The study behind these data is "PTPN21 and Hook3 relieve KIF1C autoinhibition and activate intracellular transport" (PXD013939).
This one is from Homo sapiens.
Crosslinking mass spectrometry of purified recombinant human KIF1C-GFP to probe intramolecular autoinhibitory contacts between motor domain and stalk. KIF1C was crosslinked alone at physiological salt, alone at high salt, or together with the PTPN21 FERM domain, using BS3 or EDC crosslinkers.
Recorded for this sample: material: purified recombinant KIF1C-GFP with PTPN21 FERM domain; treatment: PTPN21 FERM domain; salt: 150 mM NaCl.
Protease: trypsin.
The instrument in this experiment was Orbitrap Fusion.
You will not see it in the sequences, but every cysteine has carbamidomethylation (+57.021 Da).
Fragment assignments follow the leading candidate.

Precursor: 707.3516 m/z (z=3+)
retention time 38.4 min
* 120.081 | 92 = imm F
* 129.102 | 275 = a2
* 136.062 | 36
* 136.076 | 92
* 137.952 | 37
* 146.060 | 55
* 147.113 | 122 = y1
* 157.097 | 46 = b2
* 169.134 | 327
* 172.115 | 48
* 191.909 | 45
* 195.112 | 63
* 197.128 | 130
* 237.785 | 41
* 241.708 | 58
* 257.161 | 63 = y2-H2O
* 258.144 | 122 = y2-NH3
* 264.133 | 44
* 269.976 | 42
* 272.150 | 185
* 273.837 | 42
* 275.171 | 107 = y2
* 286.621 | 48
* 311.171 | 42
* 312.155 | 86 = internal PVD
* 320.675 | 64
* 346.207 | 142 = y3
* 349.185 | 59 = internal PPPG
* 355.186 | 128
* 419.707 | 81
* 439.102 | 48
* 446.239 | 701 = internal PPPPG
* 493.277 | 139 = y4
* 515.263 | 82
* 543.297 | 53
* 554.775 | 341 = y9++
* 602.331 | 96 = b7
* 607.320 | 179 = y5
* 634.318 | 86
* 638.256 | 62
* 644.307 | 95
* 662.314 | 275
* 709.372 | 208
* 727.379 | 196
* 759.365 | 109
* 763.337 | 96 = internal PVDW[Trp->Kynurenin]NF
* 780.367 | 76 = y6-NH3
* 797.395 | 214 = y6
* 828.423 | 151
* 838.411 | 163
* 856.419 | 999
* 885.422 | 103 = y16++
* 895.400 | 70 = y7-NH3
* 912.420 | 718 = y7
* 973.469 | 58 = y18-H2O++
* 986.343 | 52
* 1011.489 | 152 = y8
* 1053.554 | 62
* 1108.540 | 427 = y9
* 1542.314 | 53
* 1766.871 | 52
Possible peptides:
1. GVPPPPGPPSEPVDW[Trp->Kynurenin]NFAQK	0.90
Elemental formula: C98H142N24O29; Calculated mass: 2119.0375 Da; Precursor error: -2.1 ppm; Backbone bonds with an ion: 12 of 19; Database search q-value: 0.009; Protein match: Kinesin-like protein KIF1C (KIF1C, O43896); Protein positions: 610-629; Species: Homo sapiens; Measured neutral mass: 2119.033 Da; Order not fixed by the main ion series: G1-V2, P5-G7, P8-E11